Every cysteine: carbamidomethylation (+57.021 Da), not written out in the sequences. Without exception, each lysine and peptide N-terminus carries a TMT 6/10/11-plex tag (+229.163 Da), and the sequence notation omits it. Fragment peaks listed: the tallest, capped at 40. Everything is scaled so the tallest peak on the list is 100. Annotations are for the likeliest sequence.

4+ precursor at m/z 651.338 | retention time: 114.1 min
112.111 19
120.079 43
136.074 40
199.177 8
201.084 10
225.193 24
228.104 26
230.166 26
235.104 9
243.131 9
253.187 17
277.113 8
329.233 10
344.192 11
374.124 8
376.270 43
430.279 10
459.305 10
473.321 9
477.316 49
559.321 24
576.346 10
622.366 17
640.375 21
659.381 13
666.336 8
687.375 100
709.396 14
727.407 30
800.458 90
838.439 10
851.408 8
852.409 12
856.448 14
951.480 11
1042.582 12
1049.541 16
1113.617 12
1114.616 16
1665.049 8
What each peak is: {"immonium F": 120.079, "immonium Y": 136.074, "internal-EA": 201.084, "tag ion": 230.166, "internal-IE": 243.131, "internal-FE": 277.113, "b1": 329.233, "internal-SNGD": 374.124, "y1": 376.270, "b2": 430.279, "y2-H2O": 459.305, "y2": 477.316, "b3": 559.321, "y3-H2O": 622.366, "y3": 640.375, "a4": 659.381, "b4": 687.375, "y4-H2O": 709.396, "y4": 727.407, "b5": 800.458, "y5-H2O": 838.439, "y5": 856.448, "b7": 1042.582, "b8": 1113.617, "b8 M+1": 1114.616}
Putative peptide: VTEQLIEAISNGDFESYTK [99%]
Mods: only the fixed ones
Calculated monoisotopic mass: 2601.3580 Da
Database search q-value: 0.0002
Protein: Calcium/calmodulin-dependent protein kinase type II subunit alpha (Camk2a, P11798)
Protein positions: 353-371
Taxon: Mus musculus
Stretches of unproven order: I6-E7, I9-F14

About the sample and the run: Sample: Mus musculus. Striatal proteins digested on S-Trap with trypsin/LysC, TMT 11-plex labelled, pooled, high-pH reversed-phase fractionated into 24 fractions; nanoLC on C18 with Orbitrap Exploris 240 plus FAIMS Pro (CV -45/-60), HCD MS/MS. Experimental condition: run type: fraction series; material: striatum; mixed conditions: vehicle + L-dopa and sitagliptin + L-dopa; fraction: fraction 03. Protease for the digest: trypsin. Peptides were fragmented with HCD and the spectra were recorded on Orbitrap Exploris 240.